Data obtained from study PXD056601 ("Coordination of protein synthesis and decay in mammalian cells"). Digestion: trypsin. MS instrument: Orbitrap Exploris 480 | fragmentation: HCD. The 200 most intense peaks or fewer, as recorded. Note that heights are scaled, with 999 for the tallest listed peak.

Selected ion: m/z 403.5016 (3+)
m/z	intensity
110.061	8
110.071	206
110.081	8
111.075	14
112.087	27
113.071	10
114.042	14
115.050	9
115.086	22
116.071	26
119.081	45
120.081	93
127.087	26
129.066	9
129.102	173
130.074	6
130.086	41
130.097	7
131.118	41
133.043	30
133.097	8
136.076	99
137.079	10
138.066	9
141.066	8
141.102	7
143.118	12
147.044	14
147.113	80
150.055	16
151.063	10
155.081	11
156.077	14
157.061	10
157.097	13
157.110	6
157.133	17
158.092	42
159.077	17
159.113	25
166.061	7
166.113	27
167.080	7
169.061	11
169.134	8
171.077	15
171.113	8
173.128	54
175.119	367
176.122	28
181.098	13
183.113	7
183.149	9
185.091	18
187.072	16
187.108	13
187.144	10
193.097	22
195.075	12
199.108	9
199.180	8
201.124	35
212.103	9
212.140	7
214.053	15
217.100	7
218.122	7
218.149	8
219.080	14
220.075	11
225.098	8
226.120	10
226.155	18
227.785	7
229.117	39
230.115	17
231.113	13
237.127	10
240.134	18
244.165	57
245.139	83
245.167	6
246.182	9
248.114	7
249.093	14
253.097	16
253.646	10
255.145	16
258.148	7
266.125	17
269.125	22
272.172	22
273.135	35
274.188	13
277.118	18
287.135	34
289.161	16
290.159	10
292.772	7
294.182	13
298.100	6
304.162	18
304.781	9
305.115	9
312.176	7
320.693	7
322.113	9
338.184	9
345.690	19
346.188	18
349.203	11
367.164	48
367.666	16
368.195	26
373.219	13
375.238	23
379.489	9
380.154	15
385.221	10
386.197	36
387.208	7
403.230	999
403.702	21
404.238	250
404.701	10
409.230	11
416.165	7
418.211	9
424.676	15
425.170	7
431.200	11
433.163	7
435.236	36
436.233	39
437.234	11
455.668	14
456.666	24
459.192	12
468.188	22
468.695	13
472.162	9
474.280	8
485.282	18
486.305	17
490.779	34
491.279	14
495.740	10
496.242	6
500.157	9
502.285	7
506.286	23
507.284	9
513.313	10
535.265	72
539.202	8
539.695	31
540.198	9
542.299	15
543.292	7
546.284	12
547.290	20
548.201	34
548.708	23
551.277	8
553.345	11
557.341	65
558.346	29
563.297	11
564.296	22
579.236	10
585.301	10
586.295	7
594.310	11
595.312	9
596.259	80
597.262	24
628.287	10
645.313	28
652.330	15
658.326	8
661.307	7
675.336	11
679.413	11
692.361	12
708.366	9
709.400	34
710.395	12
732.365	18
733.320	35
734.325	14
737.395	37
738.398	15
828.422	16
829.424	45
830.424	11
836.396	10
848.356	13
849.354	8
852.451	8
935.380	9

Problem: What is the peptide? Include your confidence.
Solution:
* LC(cam)SDHC(cam)FNR	secure, 99%

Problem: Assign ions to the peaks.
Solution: 175.119 = y1 | 289.161 = y2 | 436.233 = y3 | 596.259 = y4 | 733.320 = y5 | 367.164 = y5++ | 848.356 = y6 | 424.676 = y6++ | 935.380 = y7 | 468.188 = y7++ | 548.201 = y8++ | 158.092 = y1-NH3 | 579.236 = y4-NH3 | 416.165 = y6-NH3++ | 459.192 = y7-H2O++ | 539.202 = y8-H2O++ | 539.695 = y8-NH3++ | 500.157 = int(C(cam)SDH) | 110.071 = Imm-H | 112.087 = Imm-R-NH3 | 120.081 = Imm-F | 133.043 = Imm-C(cam) | 111.075 = Imm-H iso1 | 176.122 = y1 iso1 | 367.666 = y5++ iso1 | 437.234 = y3 iso1 | 468.695 = y7++ iso1 | 540.198 = y8-NH3++ iso1 | 548.708 = y8++ iso1 | 597.262 = y4 iso1 | 734.325 = y5 iso1 | 849.354 = y6 iso1

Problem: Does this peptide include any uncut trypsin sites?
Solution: No missed cleavages.